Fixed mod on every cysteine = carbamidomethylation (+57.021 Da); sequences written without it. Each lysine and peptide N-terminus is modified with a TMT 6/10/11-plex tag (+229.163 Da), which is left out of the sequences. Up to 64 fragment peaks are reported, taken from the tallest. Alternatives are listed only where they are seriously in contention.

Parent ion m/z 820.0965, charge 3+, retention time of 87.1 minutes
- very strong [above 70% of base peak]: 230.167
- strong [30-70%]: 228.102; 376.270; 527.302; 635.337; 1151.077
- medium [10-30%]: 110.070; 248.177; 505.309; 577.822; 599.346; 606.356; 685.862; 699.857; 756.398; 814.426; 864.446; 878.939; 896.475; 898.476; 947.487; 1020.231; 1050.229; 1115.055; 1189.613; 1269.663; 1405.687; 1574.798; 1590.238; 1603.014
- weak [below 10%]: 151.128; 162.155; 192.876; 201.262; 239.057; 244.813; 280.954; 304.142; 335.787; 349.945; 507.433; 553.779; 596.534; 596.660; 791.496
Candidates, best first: {"GFKFDTDELN(-nh3)FPTEK": "favoured, 70%"}
Neutral mass: 2457.268 Da
Marked peaks:
tag ion: 230.167
y(1): 376.270
y(2): 505.309
b(5) 2+: 527.302
b(6) 2+: 577.822
y(3): 606.356
b(7) 2+: 635.337
b(8) 2+: 699.857
b(9) 2+: 756.398
prec-NH3 3+: 814.426
y(6): 947.487
y(8): 1189.613
b(7): 1269.663
y(10): 1405.687

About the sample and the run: Taxonomy: Mus musculus. Sample details: run type: fraction series; material: striatum; mixed conditions: vehicle + L-dopa and sitagliptin + L-dopa; fraction: fraction 05. Enzymatic digestion was performed using trypsin. Fragmentation: HCD; instrument: Orbitrap Exploris 240.